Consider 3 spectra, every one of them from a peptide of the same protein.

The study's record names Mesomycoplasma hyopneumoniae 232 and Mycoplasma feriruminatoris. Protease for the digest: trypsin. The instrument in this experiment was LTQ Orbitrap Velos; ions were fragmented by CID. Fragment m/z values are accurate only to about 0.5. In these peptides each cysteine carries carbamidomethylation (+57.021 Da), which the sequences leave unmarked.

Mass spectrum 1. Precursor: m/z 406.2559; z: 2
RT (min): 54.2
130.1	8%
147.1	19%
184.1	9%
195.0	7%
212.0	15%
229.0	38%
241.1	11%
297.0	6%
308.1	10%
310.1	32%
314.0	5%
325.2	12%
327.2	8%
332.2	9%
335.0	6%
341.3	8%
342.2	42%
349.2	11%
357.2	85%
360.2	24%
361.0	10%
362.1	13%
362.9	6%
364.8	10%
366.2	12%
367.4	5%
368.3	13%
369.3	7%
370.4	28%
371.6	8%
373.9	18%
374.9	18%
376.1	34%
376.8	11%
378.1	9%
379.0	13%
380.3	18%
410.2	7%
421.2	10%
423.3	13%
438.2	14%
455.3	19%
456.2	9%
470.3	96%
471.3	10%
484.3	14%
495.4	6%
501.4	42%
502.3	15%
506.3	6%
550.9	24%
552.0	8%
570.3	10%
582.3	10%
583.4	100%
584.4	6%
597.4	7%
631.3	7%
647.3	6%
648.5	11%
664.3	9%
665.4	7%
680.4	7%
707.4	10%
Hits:
* NNILPIK | 0.99
Annotation: 130.1 (y1-NH3), 147.1 (y1), 212.0 (b2-NH3), 229.0 (b2), 325.2 (b3-NH3), 342.2 (b3), 349.2 (y6 2+), 357.2 (y3), 438.2 (b4-NH3), 455.3 (b4), 470.3 (y4), 471.3 (y4 M+1), 583.4 (y5), 584.4 (y5 M+1), 665.4 (b6), 680.4 (y6-NH3)

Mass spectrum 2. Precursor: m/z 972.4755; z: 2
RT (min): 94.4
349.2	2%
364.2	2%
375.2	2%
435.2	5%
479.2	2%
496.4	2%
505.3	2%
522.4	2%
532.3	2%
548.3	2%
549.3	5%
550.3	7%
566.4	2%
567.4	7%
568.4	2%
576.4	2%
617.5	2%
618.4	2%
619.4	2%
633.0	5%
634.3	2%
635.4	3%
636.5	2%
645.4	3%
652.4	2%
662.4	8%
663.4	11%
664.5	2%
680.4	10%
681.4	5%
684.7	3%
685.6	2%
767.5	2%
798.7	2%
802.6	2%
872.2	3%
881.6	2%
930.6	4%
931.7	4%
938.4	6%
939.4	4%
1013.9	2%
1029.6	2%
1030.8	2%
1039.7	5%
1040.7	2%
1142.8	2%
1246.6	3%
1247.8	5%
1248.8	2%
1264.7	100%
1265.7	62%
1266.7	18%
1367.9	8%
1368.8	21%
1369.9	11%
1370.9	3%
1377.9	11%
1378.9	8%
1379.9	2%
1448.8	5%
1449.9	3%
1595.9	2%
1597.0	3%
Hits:
* NSFFALPQTGNSIFSGEK | 0.98
Annotation: 349.2 (b3), 496.4 (b4), 633.0 (y12 2+), 652.4 (a6), 663.4 (b6-NH3 or y6-NH3), 680.4 (b6 or y6), 767.5 (y7), 798.7 (y15 2+), 872.2 (y16 2+), 881.6 (y8), 938.4 (y9), 939.4 (y9 M+1), 1039.7 (y10), 1040.7 (y10 M+1), 1264.7 (y12), 1265.7 (y12 M+1), 1377.9 (y13 or b13), 1448.8 (y14), 1449.9 (y14 M+1)

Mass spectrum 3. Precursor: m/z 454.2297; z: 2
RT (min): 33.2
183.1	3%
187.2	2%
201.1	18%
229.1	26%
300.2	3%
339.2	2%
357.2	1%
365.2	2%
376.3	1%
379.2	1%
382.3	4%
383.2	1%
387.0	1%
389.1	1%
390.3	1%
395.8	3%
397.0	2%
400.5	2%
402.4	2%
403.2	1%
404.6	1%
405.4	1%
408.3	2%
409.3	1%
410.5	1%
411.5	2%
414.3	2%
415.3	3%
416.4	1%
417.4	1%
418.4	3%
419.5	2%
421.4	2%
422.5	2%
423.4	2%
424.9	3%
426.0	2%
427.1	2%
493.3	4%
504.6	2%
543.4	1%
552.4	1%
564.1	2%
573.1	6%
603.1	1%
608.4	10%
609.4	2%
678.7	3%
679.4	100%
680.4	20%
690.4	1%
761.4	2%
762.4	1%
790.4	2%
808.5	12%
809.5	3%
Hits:
* VEADQFAK | 0.99
Annotation: 201.1 (a2 or y2-NH3), 229.1 (b2), 300.2 (b3), 365.2 (y3), 395.8 (y7-H2O 2+), 415.3 (b4), 493.3 (y4), 608.4 (y5), 609.4 (y5 M+1), 679.4 (y6), 680.4 (y6 M+1), 790.4 (y7-H2O), 808.5 (y7), 809.5 (y7 M+1)

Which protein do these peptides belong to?
Proline--tRNA ligase (proS, Q600Q7, Mesomycoplasma hyopneumoniae).

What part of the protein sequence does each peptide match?
NNILPIK (127-133), VEADQFAK (169-176), NSFFALPQTGNSIFSGEK (451-468).

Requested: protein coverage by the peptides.
The coverage comes to 33 of 479 residues, or 7%.